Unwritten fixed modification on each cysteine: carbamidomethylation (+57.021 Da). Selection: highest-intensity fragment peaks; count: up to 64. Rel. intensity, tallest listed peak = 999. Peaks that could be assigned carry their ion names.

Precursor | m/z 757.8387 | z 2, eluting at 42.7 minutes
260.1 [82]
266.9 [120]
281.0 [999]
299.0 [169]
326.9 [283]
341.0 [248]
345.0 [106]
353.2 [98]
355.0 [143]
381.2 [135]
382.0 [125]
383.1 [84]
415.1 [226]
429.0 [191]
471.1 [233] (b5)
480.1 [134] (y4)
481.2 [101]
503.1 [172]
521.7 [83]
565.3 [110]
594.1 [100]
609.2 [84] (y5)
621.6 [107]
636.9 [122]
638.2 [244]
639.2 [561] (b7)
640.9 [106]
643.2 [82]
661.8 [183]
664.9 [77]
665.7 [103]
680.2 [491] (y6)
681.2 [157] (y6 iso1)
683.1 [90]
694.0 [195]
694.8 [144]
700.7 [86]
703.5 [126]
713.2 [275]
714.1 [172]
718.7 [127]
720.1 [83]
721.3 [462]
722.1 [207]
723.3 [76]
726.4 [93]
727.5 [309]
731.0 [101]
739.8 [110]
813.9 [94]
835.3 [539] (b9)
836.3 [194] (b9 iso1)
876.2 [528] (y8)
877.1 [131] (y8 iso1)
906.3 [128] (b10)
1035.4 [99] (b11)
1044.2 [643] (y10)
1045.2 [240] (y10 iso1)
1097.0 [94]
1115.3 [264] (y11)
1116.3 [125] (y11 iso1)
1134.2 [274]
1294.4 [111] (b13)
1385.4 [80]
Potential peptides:
  QAEAAPAPVAEVCSD - 99%
Calculated monoisotopic mass: 1513.6719 Da; Error: -6.0 ppm; Matched intensity: 37%; Bonds covered: 7 of 14; Source protein: Outer membrane porin F (oprF, Q88L46); Protein positions: 182-196; Organism: Pseudomonas putida; Precursor neutral mass: 1513.663 Da; Cleavage: one end was not made by the enzyme

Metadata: The specimen is from Pseudomonas putida KT2440. Protease: trypsin. These are CID spectra acquired on LTQ Orbitrap Velos. Low-resolution MS/MS; allow 0.5 m/z on fragment masses.